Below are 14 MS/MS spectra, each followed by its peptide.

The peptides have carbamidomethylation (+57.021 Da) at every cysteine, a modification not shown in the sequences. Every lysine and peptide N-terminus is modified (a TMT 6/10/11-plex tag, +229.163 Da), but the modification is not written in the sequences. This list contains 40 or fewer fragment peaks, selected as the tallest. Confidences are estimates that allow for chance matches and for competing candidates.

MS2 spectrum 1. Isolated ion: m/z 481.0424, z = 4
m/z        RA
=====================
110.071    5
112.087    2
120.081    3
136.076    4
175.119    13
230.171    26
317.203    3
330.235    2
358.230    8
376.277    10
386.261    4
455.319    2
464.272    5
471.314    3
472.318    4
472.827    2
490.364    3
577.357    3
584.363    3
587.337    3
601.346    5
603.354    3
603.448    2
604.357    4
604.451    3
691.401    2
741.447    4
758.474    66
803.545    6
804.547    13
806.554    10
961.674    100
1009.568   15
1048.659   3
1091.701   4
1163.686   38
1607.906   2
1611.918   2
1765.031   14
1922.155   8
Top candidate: SFLNKDPKER, probability 99%
Theoretical neutral mass: 1920.1401 Da | Matched intensity: 42% | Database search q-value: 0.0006 | Protein match: Protein kinase C iota type (PRKCI, P41743)
What each peak is: 112.087 [imm(R-NH3)]; 120.081 [imm(F)]; 175.119 [y1]; 230.171 [whole tag]; 317.203 [b1]; 464.272 [b2]; 577.357 [b3]; 584.363 [internal PKE]; 587.337 [internal NKD]; 691.401 [b4]; 741.447 [y4-NH3]; 758.474 [y4]; 1048.659 [b5]; 1163.686 [b6]

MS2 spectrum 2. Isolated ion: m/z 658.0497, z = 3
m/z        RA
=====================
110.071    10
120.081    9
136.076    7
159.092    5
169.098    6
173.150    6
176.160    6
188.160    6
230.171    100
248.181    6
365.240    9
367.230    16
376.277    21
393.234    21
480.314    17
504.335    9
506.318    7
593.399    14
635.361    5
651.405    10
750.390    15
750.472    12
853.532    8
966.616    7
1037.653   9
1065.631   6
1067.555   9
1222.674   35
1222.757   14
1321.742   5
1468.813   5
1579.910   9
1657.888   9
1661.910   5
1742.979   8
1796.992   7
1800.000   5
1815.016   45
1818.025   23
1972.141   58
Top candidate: YIEDKDVFQK, probability 99%
Theoretical neutral mass: 1971.1286 Da | Matched intensity: 63% | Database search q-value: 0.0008 | Protein match: Cullin-1 (CUL1, Q13616)
What each peak is: 120.081 [imm(F)]; 136.076 [imm(Y)]; 230.171 [whole tag]; 365.240 [a1]; 367.230 [y4-NH3++]; 376.277 [y1]; 393.234 [b1]; 504.335 [y2]; 506.318 [b2]; 635.361 [b3]; 651.405 [y3]; 750.390 [b4]; 750.472 [y4]; 1222.674 [b6]; 1222.757 [y6]; 1321.742 [b7]; 1468.813 [b8]; 1579.910 [y9]; 1972.141 [prec]

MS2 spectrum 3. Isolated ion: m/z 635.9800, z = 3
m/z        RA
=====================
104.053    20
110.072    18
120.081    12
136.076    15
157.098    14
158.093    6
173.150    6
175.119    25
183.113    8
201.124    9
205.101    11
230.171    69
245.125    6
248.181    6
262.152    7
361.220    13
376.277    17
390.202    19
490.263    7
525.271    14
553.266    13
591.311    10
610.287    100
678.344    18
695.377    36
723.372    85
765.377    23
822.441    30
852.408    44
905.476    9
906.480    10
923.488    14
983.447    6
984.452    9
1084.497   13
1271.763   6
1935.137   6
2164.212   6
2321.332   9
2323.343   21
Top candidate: CYGIVTMSSSTEVSR, probability 99%
Theoretical neutral mass: 1904.9175 Da | Matched intensity: 82% | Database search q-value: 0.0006 | Protein match: SAFB-like transcription modulator (SLTM, Q9NWH9)
What each peak is: 104.053 [imm(M)]; 136.076 [imm(Y)]; 158.093 [y1-NH3]; 175.119 [y1]; 183.113 [internal VT-H2O]; 201.124 [internal VT]; 230.171 [whole tag]; 245.125 [y2-NH3]; 262.152 [y2]; 361.220 [y3]; 390.202 [b1]; 490.263 [y4]; 525.271 [a2]; 553.266 [b2]; 591.311 [y5]; 610.287 [b3]; 678.344 [y6]; 695.377 [a4]; 723.372 [b4]; 765.377 [y7]; 822.441 [b5]; 852.408 [y8]; 905.476 [b6-H2O]; 906.480 [b6-H2O 13C]; 923.488 [b6]; 983.447 [y9]; 1084.497 [y10]

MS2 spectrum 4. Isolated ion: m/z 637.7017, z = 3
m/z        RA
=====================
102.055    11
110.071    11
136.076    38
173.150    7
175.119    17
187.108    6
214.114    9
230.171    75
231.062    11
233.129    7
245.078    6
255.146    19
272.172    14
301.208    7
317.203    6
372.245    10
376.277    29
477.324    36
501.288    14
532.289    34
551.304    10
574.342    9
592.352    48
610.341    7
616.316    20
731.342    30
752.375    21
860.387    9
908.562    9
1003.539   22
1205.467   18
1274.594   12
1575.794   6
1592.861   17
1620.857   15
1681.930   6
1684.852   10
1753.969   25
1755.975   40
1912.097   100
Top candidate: SFSKPGGGNSGTK, probability 90%
Theoretical neutral mass: 1910.0830 Da | Matched intensity: 23% | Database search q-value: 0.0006 | Protein match: TBC1 domain family member 30 (TBC1D30, Q9Y2I9)
What each peak is: 230.171 [whole tag]; 317.203 [b1]; 376.277 [y1]; 477.324 [y2]; 551.304 [b3]; 908.562 [b4]; 1003.539 [y9]

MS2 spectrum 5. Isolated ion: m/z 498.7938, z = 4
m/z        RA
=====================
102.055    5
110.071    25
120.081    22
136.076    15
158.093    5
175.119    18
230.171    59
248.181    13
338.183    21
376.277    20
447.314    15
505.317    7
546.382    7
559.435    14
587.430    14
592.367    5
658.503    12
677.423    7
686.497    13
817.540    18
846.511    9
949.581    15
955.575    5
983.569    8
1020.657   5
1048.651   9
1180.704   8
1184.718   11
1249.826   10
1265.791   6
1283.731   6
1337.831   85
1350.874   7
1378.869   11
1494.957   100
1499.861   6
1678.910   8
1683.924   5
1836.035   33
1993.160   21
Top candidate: KKEGFTFEYR, probability 90%
Theoretical neutral mass: 1991.1449 Da | Matched intensity: 28% | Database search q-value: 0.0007 | Protein match: CCR4-NOT transcription complex subunit 3 (CNOT3, O75175)
What each peak is: 102.055 [imm(E)]; 120.081 [imm(F)]; 136.076 [imm(Y)]; 158.093 [y1-NH3]; 175.119 [y1]; 230.171 [whole tag]; 338.183 [y2]; 559.435 [a1]; 587.430 [b1]; 1350.874 [a6]; 1378.869 [b6]

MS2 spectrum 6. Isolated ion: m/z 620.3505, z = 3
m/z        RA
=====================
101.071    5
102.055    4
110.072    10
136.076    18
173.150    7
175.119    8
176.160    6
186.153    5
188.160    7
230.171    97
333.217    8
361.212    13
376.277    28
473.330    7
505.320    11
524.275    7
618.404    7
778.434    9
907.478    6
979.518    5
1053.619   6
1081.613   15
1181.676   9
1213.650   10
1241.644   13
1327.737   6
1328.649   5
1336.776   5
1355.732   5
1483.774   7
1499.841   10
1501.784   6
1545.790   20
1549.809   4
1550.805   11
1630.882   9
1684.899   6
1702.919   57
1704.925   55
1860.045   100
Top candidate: MYKAECLEK, probability 99%
Theoretical neutral mass: 1858.0301 Da | Matched intensity: 41% | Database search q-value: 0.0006 | Protein match: Serine/threonine-protein phosphatase 2A activator (PTPA, Q15257)
What each peak is: 102.055 [imm(E)]; 136.076 [imm(Y)]; 230.171 [whole tag]; 333.217 [a1]; 361.212 [b1]; 376.277 [y1]; 505.320 [y2]; 524.275 [b2]; 618.404 [y3]; 778.434 [y4]; 907.478 [y5]; 1053.619 [a5]; 1081.613 [b5]; 1213.650 [a6]; 1241.644 [b6]; 1483.774 [b8]

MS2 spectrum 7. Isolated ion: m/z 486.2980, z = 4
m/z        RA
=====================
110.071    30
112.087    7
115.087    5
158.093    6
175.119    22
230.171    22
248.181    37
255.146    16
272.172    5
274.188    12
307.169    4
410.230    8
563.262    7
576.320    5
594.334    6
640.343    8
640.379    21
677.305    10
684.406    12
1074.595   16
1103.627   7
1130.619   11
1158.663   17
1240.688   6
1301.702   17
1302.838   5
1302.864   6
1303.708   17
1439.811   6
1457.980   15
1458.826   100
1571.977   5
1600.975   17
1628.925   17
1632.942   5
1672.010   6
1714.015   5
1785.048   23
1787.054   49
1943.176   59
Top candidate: EKQTKPAEAPR, probability 90%
Theoretical neutral mass: 1941.1616 Da | Matched intensity: 14% | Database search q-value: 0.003 | Protein match: Protein RRP5 homolog (PDCD11, Q14690)
What each peak is: 112.087 [imm(R-NH3)]; 158.093 [y1-NH3]; 175.119 [y1]; 230.171 [whole tag]; 255.146 [y2-NH3]; 272.172 [y2]; 640.343 [y6]; 1302.838 [b5]

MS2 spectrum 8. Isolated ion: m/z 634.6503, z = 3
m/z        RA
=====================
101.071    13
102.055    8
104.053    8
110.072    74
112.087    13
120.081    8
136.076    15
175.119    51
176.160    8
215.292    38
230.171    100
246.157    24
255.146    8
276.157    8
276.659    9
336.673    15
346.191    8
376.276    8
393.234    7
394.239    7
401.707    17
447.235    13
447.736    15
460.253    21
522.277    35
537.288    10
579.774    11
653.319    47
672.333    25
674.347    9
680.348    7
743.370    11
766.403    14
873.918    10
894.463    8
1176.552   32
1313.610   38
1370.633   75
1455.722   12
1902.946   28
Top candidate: YEMLQDNVEGYRR, probability 99%
Theoretical neutral mass: 1900.9304 Da | Matched intensity: 42% | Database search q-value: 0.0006 | Protein match: Nucleoprotein TPR (TPR, P12270)
What each peak is: 101.071 [imm(Q)]; 102.055 [imm(E)]; 104.053 [imm(M)]; 112.087 [imm(R-NH3)]; 136.076 [imm(Y)]; 175.119 [y1]; 230.171 [whole tag]; 276.157 [y4++]; 393.234 [b1]; 447.235 [y7++]; 447.736 [y7++ 13C]; 522.277 [b2]; 653.319 [b3]; 680.348 [y5]; 766.403 [b4]; 894.463 [b5]

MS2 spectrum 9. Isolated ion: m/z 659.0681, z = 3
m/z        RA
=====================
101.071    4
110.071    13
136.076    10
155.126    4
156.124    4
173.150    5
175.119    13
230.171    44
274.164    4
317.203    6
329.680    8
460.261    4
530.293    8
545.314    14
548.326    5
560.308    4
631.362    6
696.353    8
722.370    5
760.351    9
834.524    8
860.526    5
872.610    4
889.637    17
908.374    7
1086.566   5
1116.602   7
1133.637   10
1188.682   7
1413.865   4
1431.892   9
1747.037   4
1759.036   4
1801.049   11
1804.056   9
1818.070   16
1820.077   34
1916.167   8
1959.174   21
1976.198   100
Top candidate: SLDQAINDKKR, probability 90%
Theoretical neutral mass: 1974.1831 Da | Matched intensity: 24% | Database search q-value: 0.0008 | Protein match: Structural maintenance of chromosomes protein 3 (SMC3, Q9UQE7)
What each peak is: 101.071 [imm(Q)]; 175.119 [y1]; 230.171 [whole tag]; 317.203 [b1]; 545.314 [b3]; 872.610 [y3-NH3]; 889.637 [y3]; 1086.566 [b8]; 1413.865 [y8-NH3]

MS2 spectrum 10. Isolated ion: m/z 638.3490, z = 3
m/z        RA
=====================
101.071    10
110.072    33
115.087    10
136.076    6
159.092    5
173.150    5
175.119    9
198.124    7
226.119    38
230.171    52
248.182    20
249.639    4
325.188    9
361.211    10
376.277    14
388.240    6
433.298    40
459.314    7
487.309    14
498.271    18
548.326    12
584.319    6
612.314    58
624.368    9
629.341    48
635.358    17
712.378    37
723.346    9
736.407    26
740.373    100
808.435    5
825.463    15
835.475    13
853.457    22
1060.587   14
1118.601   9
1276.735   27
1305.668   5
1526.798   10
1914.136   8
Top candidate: MHNQIPQVTSDGK, probability 99%
Theoretical neutral mass: 1912.0242 Da | Matched intensity: 74% | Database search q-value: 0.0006 | Protein match: ATP-dependent RNA helicase DDX1 (DDX1, Q92499)
What each peak is: 101.071 [imm(Q)]; 110.072 [imm(H)]; 198.124 [internal PQ-CO]; 226.119 [internal PQ]; 230.171 [whole tag]; 249.639 [b2++]; 325.188 [internal PQV]; 361.211 [b1]; 376.277 [y1]; 433.298 [y2]; 498.271 [b2]; 548.326 [y3]; 584.319 [a3]; 612.314 [b3]; 635.358 [y4]; 712.378 [a4]; 723.346 [b4-NH3]; 736.407 [y5]; 740.373 [b4]; 825.463 [a5]; 835.475 [y6]; 853.457 [b5]; 1060.587 [y8]

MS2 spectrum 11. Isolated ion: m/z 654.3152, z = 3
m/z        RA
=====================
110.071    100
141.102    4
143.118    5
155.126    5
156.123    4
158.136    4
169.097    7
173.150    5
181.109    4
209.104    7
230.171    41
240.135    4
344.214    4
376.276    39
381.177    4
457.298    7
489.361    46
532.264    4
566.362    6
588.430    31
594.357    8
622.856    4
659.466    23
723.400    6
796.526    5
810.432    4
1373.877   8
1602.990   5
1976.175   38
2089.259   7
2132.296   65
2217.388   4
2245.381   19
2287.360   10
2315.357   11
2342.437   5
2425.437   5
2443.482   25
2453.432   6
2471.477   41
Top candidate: NIHESCMSQIGWNR, probability 90%
Theoretical neutral mass: 1959.9246 Da | Matched intensity: 29% | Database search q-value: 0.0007 | Protein match: Glucose-6-phosphate 1-dehydrogenase (G6PD, P11413)
What each peak is: 110.071 [imm(H)]; 230.171 [whole tag]; 344.214 [b1]; 457.298 [b2]; 532.264 [y4]; 566.362 [a3]; 594.357 [b3]; 723.400 [b4]; 810.432 [b5]

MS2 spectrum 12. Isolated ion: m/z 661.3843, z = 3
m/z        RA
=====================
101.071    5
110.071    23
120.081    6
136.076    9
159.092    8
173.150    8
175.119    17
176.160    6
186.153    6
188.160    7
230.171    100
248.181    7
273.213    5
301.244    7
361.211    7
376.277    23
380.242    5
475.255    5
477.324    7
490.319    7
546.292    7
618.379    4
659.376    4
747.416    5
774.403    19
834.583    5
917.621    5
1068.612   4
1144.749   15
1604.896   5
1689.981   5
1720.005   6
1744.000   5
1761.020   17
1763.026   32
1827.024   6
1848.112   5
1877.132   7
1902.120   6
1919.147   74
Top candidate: MNALDLNM[Oxidation]KTK, probability 99%
Theoretical neutral mass: 1981.1309 Da | Matched intensity: 39% | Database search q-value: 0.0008 | Protein match: Heme oxygenase 2 (HMOX2, P30519)
What each peak is: 230.171 [whole tag]; 361.211 [b1]; 376.277 [y1]; 475.255 [b2]; 477.324 [y2]; 546.292 [b3]; 659.376 [b4]; 774.403 [b5]; 834.583 [y3]; 917.621 [y4-CH4SO]; 1144.749 [y6-CH4SO]

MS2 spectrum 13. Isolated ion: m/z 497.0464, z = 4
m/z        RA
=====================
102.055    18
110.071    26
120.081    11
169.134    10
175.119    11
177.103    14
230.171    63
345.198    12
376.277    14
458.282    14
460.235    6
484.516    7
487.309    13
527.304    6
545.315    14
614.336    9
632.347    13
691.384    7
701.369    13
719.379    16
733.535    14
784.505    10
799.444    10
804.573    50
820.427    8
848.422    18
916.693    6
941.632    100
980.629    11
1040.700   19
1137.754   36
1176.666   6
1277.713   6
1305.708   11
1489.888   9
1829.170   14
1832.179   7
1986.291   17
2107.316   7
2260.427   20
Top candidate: DLSSSEPVHAKK, probability 99%
Theoretical neutral mass: 1984.1562 Da | Matched intensity: 70% | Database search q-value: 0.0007 | Protein match: Nucleolar complex protein 3 homolog (NOC3L, Q8WTT2)
What each peak is: 102.055 [imm(E)]; 110.071 [imm(H)]; 230.171 [whole tag]; 345.198 [b1]; 376.277 [y1]; 458.282 [b2]; 527.304 [b3-H2O]; 545.315 [b3]; 614.336 [b4-H2O]; 632.347 [b4]; 691.384 [a5]; 701.369 [b5-H2O]; 719.379 [b5]; 733.535 [y2]; 804.573 [y3]; 820.427 [a6]; 848.422 [b6]; 941.632 [y4]; 1040.700 [y5]; 1137.754 [y6]

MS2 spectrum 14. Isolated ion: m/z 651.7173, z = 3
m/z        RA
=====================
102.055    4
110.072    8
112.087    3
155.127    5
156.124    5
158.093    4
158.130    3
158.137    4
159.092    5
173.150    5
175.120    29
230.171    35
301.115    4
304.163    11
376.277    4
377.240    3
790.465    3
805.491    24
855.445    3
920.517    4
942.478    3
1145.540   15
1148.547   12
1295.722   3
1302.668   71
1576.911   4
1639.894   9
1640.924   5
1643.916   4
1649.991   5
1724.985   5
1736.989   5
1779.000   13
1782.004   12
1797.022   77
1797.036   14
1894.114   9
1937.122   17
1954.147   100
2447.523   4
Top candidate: FNSVKEKEER, probability 90%
Theoretical neutral mass: 1952.1300 Da | Matched intensity: 18% | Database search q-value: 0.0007 | Protein match: Structural maintenance of chromosomes protein 3 (SMC3, Q9UQE7)
What each peak is: 102.055 [imm(E)]; 112.087 [imm(R-NH3)]; 158.093 [y1-NH3]; 175.120 [y1]; 230.171 [whole tag]; 304.163 [y2]; 377.240 [b1]; 790.465 [y4]; 1576.911 [y9]; 1649.991 [b8]

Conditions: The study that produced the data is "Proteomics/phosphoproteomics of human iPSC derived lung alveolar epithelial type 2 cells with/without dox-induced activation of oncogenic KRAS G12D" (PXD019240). The sample was taken from Homo sapiens. Digestion: trypsin. The mass spectrometer used for acquisition was Q Exactive HF-X. Where isotope peaks gave a fragment's charge, it was converted to its singly charged m/z.